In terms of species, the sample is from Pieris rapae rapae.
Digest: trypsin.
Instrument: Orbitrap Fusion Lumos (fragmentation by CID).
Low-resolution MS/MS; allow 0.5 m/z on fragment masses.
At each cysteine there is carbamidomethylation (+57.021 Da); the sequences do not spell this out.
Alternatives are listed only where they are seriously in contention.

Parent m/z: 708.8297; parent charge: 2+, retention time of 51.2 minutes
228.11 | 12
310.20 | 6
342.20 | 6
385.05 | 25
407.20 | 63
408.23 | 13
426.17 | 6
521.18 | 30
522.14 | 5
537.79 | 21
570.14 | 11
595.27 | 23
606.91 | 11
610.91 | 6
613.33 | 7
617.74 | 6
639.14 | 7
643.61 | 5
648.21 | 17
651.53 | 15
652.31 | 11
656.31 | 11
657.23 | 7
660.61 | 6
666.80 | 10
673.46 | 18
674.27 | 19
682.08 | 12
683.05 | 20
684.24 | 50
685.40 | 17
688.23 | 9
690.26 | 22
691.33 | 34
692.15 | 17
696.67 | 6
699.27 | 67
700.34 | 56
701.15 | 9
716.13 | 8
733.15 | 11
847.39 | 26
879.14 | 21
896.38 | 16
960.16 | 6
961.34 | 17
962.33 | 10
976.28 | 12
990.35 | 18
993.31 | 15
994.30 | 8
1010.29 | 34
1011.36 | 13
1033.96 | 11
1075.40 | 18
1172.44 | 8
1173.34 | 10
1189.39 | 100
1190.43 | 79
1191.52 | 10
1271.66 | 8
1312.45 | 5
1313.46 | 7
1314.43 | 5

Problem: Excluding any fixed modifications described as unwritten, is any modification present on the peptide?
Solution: No, none.

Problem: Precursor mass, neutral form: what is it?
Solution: 1415.645 Da, i.e. (m/z − 1.00728) × 2.

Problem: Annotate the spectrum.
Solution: 228.11 is b2; 310.20 is y2; 342.20 is b3; 407.20 is y3; 408.23 is y3 isotope; 521.18 is y4; 522.14 is y4 isotope; 570.14 is b5; 595.27 is y9 2+; 684.24 is y5; 685.40 is y5 isotope; 716.13 is b6-NH3; 733.15 is b6; 847.39 is y6; 896.38 is b7; 961.34 is y7; 962.33 is y7 isotope; 993.31 is b8-NH3; 994.30 is b8-NH3 isotope; 1010.29 is b8; 1011.36 is b8 isotope; 1075.40 is y8; 1172.44 is y9-NH3; 1189.39 is y9; 1190.43 is y9 isotope

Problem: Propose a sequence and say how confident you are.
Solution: NINNNYYNPYK (near certain)

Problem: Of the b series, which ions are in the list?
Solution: b2, b3, b5, b6, b7 and b8.

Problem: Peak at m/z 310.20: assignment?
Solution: You are looking at y2 at m/z 310.20, which corresponds to the last 2 residues (YK), charge 1+.

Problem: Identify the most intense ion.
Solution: The ion y9 accounts for m/z 1189.39: the last 9 residues (NNNYYNPYK), charge 1+.